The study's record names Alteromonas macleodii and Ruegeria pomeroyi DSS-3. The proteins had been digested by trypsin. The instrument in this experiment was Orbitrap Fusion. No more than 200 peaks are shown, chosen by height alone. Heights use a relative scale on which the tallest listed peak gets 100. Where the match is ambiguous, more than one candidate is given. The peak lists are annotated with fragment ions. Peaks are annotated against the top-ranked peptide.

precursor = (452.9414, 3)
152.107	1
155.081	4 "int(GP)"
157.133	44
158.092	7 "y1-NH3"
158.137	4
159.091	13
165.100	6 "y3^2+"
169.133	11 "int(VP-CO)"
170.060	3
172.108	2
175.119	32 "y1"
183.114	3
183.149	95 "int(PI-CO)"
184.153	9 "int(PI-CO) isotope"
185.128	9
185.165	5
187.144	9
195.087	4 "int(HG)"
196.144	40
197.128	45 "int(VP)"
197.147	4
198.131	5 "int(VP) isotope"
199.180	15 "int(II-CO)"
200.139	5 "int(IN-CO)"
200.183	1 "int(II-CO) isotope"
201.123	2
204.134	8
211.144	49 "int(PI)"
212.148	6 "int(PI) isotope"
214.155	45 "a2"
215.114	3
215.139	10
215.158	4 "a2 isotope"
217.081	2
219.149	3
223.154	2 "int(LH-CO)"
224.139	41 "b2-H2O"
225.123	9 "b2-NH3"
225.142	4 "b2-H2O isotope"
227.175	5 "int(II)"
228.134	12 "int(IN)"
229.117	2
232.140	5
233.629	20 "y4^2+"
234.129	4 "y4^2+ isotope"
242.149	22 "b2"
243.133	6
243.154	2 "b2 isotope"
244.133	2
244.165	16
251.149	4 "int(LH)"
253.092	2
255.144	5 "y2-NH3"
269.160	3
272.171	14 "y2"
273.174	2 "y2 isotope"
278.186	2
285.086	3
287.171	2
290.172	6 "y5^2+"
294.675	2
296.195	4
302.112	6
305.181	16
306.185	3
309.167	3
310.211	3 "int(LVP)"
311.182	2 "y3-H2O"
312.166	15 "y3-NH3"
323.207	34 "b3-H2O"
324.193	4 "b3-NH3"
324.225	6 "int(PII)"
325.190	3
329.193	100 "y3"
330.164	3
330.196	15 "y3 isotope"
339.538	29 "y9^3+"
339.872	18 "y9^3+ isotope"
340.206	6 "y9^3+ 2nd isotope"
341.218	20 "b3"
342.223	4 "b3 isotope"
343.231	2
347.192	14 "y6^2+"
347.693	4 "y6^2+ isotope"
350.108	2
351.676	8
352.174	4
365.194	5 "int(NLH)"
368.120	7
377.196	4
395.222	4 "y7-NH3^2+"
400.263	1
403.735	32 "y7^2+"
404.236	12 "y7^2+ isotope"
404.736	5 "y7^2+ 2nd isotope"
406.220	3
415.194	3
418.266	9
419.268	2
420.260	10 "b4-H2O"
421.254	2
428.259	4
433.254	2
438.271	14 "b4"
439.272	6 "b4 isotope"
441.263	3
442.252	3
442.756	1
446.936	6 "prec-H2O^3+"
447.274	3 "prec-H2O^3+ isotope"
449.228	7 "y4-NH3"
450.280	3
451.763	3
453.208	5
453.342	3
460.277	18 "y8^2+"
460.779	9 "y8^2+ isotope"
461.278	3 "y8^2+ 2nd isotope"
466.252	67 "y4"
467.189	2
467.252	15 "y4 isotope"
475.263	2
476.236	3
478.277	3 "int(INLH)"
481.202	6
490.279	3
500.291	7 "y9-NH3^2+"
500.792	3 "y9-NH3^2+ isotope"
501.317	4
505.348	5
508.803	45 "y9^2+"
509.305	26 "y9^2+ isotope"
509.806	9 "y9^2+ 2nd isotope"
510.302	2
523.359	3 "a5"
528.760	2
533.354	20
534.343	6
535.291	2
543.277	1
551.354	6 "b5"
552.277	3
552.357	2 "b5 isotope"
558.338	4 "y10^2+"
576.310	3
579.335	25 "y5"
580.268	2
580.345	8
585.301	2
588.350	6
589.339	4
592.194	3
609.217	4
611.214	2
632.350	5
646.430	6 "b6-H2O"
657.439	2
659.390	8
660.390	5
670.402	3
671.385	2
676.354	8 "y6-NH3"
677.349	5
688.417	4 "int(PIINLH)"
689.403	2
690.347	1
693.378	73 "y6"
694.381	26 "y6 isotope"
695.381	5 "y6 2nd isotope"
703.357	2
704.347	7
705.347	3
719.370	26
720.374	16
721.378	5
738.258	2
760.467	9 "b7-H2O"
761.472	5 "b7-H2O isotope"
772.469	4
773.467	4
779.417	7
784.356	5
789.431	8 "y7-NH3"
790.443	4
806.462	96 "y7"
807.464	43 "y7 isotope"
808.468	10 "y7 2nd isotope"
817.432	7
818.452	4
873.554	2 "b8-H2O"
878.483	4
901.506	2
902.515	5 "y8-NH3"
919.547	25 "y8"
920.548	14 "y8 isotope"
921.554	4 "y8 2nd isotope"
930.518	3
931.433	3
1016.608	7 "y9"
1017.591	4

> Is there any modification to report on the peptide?
The answer is no.

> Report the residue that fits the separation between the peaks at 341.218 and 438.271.
A difference of 97.053 is observed; it matches proline (P), residue mass 97.053.

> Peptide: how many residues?
Residue count: 12.

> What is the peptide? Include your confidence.
1. QLVPIINLHGPR (99%)
Probable second peptide in the scan: IDDHVFGFVPGR, 3+, precursor 453.57. Ions: b2 229.12, y2 232.14, y4 428.26, b4 481.20, b5 580.27, y6 632.35, y7 779.42, b7 784.36, y8 878.48, b8 931.43